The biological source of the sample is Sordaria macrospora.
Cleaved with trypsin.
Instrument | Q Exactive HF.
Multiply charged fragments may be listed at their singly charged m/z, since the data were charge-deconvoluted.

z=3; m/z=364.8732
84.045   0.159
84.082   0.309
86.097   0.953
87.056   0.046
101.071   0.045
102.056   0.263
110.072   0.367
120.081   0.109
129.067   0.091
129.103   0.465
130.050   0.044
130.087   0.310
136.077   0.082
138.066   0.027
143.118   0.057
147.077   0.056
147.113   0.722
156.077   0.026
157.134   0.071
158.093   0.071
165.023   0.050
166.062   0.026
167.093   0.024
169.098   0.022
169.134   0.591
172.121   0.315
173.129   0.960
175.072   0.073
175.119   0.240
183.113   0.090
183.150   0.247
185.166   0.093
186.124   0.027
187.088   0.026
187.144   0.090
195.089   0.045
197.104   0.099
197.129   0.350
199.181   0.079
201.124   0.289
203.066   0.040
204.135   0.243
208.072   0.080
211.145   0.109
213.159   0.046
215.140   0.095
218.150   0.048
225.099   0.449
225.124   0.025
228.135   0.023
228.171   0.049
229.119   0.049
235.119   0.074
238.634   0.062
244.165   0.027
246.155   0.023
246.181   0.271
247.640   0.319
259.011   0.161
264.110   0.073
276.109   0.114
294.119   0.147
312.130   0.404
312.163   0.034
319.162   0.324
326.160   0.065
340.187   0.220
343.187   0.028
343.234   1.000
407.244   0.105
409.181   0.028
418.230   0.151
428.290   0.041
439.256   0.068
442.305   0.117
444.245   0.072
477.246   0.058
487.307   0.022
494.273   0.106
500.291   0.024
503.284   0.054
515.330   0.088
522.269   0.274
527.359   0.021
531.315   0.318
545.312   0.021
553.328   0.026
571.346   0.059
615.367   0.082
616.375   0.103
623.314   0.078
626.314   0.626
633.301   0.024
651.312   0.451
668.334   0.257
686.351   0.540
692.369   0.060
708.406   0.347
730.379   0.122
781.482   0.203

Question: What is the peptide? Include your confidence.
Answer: SSHPIEVPVK
Match probability: 99%
Competing matches: none close

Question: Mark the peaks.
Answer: immonium E-H2O at 84.045 | immonium K-NH3 at 84.082 | immonium L/I at 86.097 | immonium E at 102.056 | immonium H at 110.072 | y1-H2O at 129.103 | y1-NH3 at 130.087 | a2 at 147.077 | y1 at 147.113 | y3^2 at 172.121 | b2 at 175.072 | y2-H2O at 228.171 | y2 at 246.181 | b3-H2O at 294.119 | b3 at 312.130 | b6^2 at 326.160 | PIE internal at 340.187 | y3 at 343.234 | b4 at 409.181 | PIEV internal at 439.256 | y4 at 442.305 | HPIE internal at 477.246 | a5 at 494.273 | b5 at 522.269 | y5-H2O at 553.328 | y5 at 571.346 | a6 at 623.314 | b6-H2O at 633.301 | b6 at 651.312 | y7 at 781.482

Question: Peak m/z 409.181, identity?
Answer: m/z 409.181 is identified as b4, representing the first 4 residues (SSHP), charge 1+.

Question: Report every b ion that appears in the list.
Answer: b2, b3, b4, b5 and b6.

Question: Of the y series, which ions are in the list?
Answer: y1, y2, y3, y4, y5 and y7.